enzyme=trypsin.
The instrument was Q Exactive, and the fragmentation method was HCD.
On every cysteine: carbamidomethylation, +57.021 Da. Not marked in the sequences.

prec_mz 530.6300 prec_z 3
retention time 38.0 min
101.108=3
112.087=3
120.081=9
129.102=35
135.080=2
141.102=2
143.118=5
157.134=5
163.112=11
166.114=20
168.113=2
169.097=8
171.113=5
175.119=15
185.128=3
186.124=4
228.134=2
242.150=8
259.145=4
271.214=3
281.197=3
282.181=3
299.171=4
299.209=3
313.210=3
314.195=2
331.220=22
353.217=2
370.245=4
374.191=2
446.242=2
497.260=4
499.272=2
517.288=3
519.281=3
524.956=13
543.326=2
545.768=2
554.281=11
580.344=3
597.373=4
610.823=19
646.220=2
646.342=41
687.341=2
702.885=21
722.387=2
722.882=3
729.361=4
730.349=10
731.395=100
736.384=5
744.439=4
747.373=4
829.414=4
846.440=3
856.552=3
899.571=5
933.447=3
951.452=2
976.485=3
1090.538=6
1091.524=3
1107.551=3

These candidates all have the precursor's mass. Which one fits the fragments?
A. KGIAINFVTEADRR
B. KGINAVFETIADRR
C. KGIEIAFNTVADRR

Which one? A, KGIAINFVTEADRR. Matches (b and y ions) = 20 for A, 11 for B and 11 for C.

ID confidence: almost certain, 99%
Assigned peaks:
ion	m/z
a1+	101.11
imm(R-NH3)	112.09
imm(F)	120.08
b3-H2O++	141.10
int GI-CO	143.12
int IA-CO	157.13
y2++	166.11
b2-H2O+	168.11
b2-NH3+	169.10
int GI	171.11
y1+	175.12
int IA	185.13
b2+	186.12
int IN	228.13
int GIA	242.15
y4++	259.15
a3+	271.21
b3-H2O+	281.20
b3-NH3+	282.18
int AIN	299.17
b3+	299.21
y2-H2O+	313.21
y2-NH3+	314.20
y2+	331.22
b4-NH3+	353.22
b4+	370.25
y6++	374.19
int AINF	446.24
y8++	497.26
y4-H2O+	499.27
y4+	517.29
prec-NH3+++	524.96
y9-NH3++	545.77
y9++	554.28
b6-NH3+	580.34
b6+	597.37
y10++	610.82
y11++	646.34
y12++	702.89
y13-H2O++	722.39
y13-NH3++	722.88
y6-H2O+	729.36
y6-NH3+	730.35
y13++	731.40
b7+	744.44
y6+	747.37
y7-NH3+	829.41
y7+	846.44
y8-NH3+	976.49
y9-NH3+	1090.54
y9+	1107.55